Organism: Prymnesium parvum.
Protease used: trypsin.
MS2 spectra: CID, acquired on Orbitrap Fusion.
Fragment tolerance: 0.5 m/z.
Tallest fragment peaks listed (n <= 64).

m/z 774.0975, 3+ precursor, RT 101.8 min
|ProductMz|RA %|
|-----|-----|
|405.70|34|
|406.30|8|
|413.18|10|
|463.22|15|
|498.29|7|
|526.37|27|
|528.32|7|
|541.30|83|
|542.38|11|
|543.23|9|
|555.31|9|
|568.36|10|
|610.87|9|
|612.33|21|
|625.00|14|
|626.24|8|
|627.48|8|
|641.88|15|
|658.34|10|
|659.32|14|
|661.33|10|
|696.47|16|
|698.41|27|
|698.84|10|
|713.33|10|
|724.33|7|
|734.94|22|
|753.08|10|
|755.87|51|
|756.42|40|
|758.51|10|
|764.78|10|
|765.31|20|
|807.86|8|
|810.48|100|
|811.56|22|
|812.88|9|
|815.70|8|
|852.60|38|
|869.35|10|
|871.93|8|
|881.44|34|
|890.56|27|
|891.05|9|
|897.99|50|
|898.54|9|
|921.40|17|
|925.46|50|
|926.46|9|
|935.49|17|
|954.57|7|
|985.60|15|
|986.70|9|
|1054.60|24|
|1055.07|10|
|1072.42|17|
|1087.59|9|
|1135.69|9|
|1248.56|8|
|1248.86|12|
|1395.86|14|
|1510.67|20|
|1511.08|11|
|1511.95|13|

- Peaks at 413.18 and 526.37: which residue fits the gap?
  For a gap of 113.19, the match is leucine or isoleucine (L/I), with residue mass 113.08.

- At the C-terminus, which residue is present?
  Lysine, symbol K.

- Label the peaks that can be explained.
  y5 at 541.30 | y6 at 612.33 | y7 at 713.33 | y8 at 810.48 | y8^2 at 405.70 | y9 at 925.46 | y9^2 at 463.22 | y10 at 1072.42 | y14^2 at 734.94 | y15^2 at 812.88 | y16^2 at 869.35 | y17^2 at 897.99 | y18^2 at 954.57 | b4 at 413.18 | b5 at 526.37 | b7 at 696.47 | b8 at 852.60 | b11 at 1135.69 | b11^2 at 568.36 | b12 at 1248.86 | b12^2 at 625.00 | b13 at 1395.86 | b13^2 at 698.41 | b14^2 at 755.87 | b17^2 at 890.56 | b21^2 at 1087.59 | b17-H2O^2 at 881.44 | a5 at 498.29 | a6 at 555.31 | y20^2 or y10-H2O at 1054.60 | y5 M+1 at 542.38 | y8 M+1 at 811.56 | y9 M+1 at 926.46

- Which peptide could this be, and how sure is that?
  VIEALGIRPSVLFDPTAPPAEK
Chance of being right: 99%

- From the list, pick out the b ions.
  b4, b5, b7, b8, b11, b12, b13, b14, b17 and b21.

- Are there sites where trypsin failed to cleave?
  Missed sites: 0.